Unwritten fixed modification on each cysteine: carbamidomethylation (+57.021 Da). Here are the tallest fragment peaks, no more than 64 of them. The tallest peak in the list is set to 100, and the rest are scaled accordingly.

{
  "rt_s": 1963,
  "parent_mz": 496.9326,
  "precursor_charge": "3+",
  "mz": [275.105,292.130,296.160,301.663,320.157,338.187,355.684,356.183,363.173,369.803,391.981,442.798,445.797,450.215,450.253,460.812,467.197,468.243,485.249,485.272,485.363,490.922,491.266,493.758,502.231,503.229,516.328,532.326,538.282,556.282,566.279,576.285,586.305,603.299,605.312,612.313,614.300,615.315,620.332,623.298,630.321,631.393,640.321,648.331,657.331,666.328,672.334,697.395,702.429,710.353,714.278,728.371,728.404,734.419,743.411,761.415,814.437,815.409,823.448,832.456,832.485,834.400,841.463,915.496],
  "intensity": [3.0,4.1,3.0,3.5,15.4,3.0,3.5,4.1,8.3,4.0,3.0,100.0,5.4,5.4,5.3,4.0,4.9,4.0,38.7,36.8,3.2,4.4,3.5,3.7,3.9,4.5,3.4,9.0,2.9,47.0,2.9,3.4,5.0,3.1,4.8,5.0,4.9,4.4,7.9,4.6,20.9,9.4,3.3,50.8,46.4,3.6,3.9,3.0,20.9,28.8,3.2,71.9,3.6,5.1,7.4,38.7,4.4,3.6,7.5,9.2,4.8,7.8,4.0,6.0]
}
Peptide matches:
* KGPTTYLATAFYR (0.99)
Mods: none | Mass error: -0.9 ppm | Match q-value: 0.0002 | Order taken from the database: K1-T5, Y12-R13
Matched peaks: y2 at 338.187; y6-H2O²⁺ at 355.684; y6-NH3²⁺ at 356.183; b5-NH3 at 468.243; y3 at 485.249; b5 at 485.272; p-H2O³⁺ at 490.922; p-NH3³⁺ at 491.266; y8-H2O²⁺ at 493.758; y4 at 556.282; b6-H2O at 630.321; y5-NH3 at 640.321; b6 at 648.331; y5 at 657.331; y12-NH3²⁺ at 672.334; y6-H2O at 710.353; y6 at 728.371; b7-H2O at 743.411; b7 at 761.415; b8-H2O at 814.437; y7-H2O at 823.448; b8 at 832.456; y7 at 841.463; b9-H2O at 915.496

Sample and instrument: The biological material was derived from Caulobacter vibrioides NA1000. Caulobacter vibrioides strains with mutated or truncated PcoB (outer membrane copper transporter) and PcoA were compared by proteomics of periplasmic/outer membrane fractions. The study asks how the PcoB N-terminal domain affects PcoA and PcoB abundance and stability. Recorded for this sample: strain: NA1000; medium: PYE. The enzyme used for digestion was trypsin. Instrument used: timsTOF Pro.